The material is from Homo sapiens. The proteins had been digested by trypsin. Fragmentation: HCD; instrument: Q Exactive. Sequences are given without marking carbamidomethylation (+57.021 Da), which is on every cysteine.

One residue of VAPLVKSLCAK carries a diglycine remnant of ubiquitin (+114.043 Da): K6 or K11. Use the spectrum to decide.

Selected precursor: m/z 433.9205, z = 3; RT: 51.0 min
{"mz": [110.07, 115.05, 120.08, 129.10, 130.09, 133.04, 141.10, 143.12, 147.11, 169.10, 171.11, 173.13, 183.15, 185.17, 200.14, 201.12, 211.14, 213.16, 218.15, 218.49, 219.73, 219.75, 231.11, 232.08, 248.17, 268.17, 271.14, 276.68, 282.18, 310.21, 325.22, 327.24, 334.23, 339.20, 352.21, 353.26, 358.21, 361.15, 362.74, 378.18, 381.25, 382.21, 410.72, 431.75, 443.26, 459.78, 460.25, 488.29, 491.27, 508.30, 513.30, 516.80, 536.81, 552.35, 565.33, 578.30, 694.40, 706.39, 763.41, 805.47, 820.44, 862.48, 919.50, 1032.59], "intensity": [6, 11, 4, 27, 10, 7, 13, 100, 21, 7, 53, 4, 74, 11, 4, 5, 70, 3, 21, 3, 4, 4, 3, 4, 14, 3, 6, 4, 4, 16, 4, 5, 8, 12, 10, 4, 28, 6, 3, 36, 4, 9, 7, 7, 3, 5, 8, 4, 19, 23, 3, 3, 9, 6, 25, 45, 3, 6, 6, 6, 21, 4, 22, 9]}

The modified residue is K6: VAPLVK(gg)SLCAK. Judged by y2 at 218.15, y3 at 378.18 and y5 at 578.30, the fit is to K6 and not to K11.

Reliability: 99%
Annotation:
  129.10 y1-H2O
  130.09 y1-NH3
  133.04 immonium C(cam)
  141.10 AP-CO internal
  143.12 a2
  147.11 y1
  169.10 AP internal
  171.11 b2
  183.15 PL-CO internal
  185.17 LV-CO internal
  200.14 y2-H2O
  201.12 y2-NH3
  211.14 PL internal
  213.16 LV internal
  218.15 y2
  232.08 CA internal
  268.17 b3
  282.18 APL internal
  310.21 PLV internal
  353.26 a4
  361.15 y3-NH3
  378.18 y3
  381.25 b4
  410.72 y6++
  443.26 K(gg)SL internal
  460.25 y7++
  491.27 y4
  516.80 y8++
  552.35 PLVK(gg) internal
  565.33 y9++
  578.30 y5
  820.44 y6
  919.50 y7
  1032.59 y8